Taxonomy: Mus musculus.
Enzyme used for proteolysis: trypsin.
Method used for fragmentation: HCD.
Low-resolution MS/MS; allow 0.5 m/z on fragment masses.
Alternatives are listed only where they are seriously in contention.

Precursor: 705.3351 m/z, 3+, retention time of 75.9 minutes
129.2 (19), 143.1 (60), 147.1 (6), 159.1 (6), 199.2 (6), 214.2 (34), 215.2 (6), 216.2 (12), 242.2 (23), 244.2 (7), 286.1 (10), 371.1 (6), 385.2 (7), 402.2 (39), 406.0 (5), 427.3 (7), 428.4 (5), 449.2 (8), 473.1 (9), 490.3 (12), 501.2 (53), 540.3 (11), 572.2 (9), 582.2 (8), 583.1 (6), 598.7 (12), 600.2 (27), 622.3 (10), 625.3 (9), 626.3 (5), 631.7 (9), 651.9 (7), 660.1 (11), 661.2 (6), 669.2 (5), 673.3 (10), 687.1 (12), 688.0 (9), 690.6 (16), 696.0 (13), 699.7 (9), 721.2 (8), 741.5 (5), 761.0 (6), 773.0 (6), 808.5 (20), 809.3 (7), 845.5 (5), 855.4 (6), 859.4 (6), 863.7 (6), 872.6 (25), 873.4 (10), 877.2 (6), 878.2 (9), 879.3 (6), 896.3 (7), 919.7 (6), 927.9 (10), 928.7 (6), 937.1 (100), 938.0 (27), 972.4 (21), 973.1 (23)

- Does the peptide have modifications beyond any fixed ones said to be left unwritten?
  Yes, the peptide has carbamidomethylation on the N-terminus.

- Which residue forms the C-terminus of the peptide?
  K = lysine.

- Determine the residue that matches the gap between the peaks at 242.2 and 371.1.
  The gap comes to 128.9. The residue that fits is glutamate (E), residue mass 129.0.

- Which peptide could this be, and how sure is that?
  1. [Carbamidomethyl]-LAEQAERYDEMVESMKK, 0.85

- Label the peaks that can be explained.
  147.1 [y1], 622.3 [y5], 773.0 [y12++], 808.5 [y13++], 872.6 [y14++], 937.1 [y15++], 625.3 [y15+++], 972.4 [y16++], 242.2 [b2], 371.1 [b3], 855.4 [b7], 631.7 [b10++], 143.1 [a1], 214.2 [a2], 501.2 [b8-H2O++ or b8-NH3++]

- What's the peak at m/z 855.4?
  The peak at m/z 855.4 is assigned to b7, which represents the first 7 residues (LAEQAER), charge 1+.